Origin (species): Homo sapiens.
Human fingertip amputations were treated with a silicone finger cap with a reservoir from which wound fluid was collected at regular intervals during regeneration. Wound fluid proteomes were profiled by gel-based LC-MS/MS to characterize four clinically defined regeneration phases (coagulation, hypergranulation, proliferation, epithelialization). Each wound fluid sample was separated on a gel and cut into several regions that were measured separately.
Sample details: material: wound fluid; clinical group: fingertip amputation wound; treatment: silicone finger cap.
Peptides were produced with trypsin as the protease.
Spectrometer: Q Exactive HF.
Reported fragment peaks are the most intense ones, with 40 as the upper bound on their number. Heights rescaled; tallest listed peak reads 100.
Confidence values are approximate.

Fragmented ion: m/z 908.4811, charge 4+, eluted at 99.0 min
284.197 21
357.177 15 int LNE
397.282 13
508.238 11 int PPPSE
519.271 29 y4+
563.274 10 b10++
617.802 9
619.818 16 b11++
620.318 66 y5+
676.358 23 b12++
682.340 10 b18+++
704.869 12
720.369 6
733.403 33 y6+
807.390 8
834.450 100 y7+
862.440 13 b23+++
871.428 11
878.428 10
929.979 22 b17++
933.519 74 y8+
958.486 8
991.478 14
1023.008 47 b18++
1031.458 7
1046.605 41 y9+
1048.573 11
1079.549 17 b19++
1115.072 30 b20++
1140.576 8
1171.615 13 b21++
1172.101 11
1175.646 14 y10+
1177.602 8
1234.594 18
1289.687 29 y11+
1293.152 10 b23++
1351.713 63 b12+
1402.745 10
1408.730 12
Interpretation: SGNTFRPEVHLLPPPSEE[+57.0215]LALNELVTLTC[+57.0215]LAR, probability 20% / SGNTFRPEVHLLPPPSE[+57.0215]ELALNELVTLTC[+57.0215]LAR, probability 15% / something unlisted, probability 65%
Neutral mass: 3629.895 Da